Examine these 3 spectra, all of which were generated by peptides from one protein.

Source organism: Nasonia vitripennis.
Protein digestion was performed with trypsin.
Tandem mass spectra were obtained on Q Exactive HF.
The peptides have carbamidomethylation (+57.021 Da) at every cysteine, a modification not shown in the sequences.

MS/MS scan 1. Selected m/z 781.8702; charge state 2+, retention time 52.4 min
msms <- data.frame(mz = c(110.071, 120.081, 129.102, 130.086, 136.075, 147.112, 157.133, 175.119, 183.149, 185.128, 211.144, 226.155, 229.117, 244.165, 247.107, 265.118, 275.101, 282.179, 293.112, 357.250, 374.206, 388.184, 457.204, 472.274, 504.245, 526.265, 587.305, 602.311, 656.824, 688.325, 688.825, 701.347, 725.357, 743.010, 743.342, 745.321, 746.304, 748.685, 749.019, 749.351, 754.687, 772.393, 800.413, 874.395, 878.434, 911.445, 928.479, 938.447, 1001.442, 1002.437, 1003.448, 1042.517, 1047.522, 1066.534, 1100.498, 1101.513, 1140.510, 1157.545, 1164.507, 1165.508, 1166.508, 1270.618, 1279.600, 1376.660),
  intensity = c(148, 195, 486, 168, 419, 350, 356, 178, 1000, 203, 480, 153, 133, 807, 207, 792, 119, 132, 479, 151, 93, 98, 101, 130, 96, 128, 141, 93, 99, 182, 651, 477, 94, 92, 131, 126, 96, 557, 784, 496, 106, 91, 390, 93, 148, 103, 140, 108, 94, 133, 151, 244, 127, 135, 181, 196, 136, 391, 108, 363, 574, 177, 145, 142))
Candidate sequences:
1) EYLDNQVNDDLPK	99%
Fragment matches:
129.102 → y1-H2O
130.086 → y1-NH3
136.075 → Imm-Y
147.112 → y1
226.155 → y2-H2O
244.165 → y2
265.118 → a2
275.101 → b2-H2O
293.112 → b2
357.250 → y3
388.184 → b3-H2O
457.204 → int DNQV
472.274 → y4
587.305 → y5
701.347 → y6
745.321 → b6-H2O
746.304 → b6-NH3
800.413 → y7
911.445 → y8-NH3
928.479 → y8
1042.517 → y9
1140.510 → y10-NH3
1157.545 → y10
1270.618 → y11

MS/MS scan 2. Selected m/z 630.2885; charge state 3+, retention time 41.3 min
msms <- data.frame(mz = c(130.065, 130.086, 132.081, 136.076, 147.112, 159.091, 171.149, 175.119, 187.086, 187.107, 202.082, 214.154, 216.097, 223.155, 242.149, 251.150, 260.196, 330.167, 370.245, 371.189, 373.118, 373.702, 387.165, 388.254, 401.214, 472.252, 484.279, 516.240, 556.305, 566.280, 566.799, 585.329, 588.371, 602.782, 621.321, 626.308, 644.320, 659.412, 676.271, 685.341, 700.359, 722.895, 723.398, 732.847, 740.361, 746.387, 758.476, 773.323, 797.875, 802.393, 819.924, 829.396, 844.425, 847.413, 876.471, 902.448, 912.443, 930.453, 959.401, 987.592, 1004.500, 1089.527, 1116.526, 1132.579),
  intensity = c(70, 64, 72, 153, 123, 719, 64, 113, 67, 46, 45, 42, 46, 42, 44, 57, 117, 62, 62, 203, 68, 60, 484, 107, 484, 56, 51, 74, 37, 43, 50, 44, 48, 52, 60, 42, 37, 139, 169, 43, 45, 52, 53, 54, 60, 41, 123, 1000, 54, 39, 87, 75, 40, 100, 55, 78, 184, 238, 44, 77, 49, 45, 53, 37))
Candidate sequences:
1) AGSAGKIDETWPCDPER	99%
Fragment matches:
159.091 → Imm-W
175.119 → y1
216.097 → b3
370.245 → int AGKI
373.118 → int PCD
387.165 → y6++
401.214 → y3
472.252 → b6
516.240 → y4
585.329 → b7
676.271 → y5
700.359 → b8
773.323 → y6
829.396 → b9
912.443 → b10-H2O
930.453 → b10
959.401 → y7
1116.526 → b11
Probable second peptide in the scan: RKDTCIQTQVASLQLK, 3+, precursor 630.35. Ions: y1 147.112, y2 260.196, y3 388.254, y5 588.371, y6 659.412, y7 758.476, b7 902.448

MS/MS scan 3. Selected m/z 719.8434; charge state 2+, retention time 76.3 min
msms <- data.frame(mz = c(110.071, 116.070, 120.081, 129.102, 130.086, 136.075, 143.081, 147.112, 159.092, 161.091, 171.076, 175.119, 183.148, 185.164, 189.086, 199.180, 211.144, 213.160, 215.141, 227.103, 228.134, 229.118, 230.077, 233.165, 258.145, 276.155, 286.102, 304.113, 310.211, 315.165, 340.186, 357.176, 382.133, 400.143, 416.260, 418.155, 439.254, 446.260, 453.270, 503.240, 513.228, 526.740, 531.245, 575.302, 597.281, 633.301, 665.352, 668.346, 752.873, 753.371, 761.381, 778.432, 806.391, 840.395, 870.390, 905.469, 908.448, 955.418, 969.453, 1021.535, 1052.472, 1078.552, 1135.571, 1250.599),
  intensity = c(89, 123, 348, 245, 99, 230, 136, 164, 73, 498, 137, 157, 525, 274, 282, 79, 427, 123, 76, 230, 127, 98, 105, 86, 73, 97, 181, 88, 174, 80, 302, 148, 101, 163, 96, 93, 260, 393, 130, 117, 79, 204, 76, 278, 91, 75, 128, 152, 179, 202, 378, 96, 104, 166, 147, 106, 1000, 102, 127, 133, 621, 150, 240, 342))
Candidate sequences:
1) TSDGGIFWEGLEK	99%
Fragment matches:
120.081 → Imm-F
129.102 → y1-H2O
130.086 → y1-NH3
147.112 → y1
159.092 → Imm-W
161.091 → a2
171.076 → b2-H2O
189.086 → b2
228.134 → int GGI
230.077 → int DGG
258.145 → y2-H2O
276.155 → y2
286.102 → b3-H2O
304.113 → b3
400.143 → b5-H2O
418.155 → b5
446.260 → y4
513.228 → b6-H2O
531.245 → b6
575.302 → y5
761.381 → y6
908.448 → y7
1021.535 → y8
1078.552 → y9
1135.571 → y10
1250.599 → y11
Probable second peptide in the scan: IVPIVEPEILPDGDHDLQR, 3+, precursor 719.05. Ions: y1 175.119, b2 213.160, b3 310.211, y3 416.260, y5 668.346, y7 840.395, y8 955.418, y9 1052.472

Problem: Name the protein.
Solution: Phosphoenolpyruvate carboxykinase [GTP] (100115526, A0A7M7G288).

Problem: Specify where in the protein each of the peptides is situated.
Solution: AGSAGKIDETWPCDPER (304-320), TSDGGIFWEGLEK (467-479), EYLDNQVNDDLPK (698-710).

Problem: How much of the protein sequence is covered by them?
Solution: Covered residues: 43/726 (6%).